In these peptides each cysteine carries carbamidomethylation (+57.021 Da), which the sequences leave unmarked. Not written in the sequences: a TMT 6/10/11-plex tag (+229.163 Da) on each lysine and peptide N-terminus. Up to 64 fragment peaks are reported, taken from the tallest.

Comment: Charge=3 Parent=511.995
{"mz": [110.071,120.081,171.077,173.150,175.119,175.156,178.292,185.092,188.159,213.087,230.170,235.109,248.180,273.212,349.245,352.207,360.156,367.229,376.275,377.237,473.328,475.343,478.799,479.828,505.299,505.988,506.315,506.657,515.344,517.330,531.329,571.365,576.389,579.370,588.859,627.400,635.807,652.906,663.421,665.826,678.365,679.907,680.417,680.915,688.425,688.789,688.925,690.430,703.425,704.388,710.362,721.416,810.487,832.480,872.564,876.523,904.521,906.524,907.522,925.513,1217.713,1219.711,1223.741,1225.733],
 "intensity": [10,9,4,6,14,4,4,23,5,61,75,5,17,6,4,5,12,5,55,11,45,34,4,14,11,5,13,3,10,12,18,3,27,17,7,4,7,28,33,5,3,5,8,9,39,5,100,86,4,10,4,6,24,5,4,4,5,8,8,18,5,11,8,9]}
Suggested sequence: FQAQKPK (prob. 0.99)
Formula: C63[13C]12H123N14[15N]3O16
Protein's organism: Mus musculus
Residues the ladder does not order: none
Matched peaks: 120.081 immonium F, 230.170 cleaved tag, 349.245 a(1), 376.275 y(1), 377.237 b(1), 473.328 y(2), 479.828 y(4)(2+), 505.299 b(2), 505.988 precursor-H2O(3+), 506.315 precursor-NH3(3+), 515.344 y(5)(2+), 531.329 b(5)(2+), 579.370 y(6)(2+), 704.388 b(4)

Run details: Species in the dataset: Homo sapiens and Mus musculus. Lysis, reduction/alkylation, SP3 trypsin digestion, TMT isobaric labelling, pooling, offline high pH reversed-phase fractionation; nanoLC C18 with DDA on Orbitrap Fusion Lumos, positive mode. Cleaved with trypsin. Fragmented by HCD.